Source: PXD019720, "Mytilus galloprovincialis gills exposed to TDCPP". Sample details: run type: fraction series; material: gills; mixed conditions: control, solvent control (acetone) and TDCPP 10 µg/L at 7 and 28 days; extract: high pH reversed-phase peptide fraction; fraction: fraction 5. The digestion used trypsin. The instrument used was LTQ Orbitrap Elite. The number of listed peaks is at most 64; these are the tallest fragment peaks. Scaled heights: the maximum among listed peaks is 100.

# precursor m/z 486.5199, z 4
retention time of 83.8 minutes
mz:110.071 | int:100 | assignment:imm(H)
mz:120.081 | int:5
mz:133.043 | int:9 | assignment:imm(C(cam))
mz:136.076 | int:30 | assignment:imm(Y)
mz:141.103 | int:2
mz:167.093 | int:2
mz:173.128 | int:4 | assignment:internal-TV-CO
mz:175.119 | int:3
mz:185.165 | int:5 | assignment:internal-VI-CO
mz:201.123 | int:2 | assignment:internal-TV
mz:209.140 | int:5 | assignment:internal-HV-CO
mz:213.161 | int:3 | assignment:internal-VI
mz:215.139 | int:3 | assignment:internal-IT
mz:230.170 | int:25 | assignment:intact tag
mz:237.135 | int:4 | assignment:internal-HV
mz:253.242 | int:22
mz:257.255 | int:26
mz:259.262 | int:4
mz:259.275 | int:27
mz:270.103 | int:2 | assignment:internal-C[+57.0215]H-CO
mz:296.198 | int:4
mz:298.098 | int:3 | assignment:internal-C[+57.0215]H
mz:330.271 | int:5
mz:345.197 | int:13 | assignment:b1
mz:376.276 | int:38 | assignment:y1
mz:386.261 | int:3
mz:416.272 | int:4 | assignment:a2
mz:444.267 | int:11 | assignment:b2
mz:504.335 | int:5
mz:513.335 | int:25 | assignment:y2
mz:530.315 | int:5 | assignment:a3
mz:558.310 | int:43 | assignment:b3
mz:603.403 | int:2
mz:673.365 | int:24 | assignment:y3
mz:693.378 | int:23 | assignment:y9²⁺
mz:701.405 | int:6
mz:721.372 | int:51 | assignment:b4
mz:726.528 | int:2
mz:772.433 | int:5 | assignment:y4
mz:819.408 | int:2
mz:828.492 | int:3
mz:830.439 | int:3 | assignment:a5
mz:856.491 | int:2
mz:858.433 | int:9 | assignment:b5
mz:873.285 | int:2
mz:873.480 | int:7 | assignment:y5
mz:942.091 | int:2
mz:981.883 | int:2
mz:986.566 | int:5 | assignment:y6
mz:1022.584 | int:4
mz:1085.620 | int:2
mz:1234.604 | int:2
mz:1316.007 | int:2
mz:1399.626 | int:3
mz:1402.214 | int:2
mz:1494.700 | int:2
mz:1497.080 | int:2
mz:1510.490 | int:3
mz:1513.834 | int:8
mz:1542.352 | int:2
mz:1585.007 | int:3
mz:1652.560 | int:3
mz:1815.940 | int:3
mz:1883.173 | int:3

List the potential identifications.
[+229.1629]-DVNYHVITVC[+57.0215]HK[+229.1629]
Chance of being right: 0.99
Lower-ranked matches: none close

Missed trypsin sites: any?
Missed cleavages: none.

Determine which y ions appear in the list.
y1, y2, y3, y4, y5, y6 and y9.

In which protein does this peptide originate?
Tyrosine-protein kinase (MGAL_10B023883, A0A8B6DJV8), residues 64 to 75.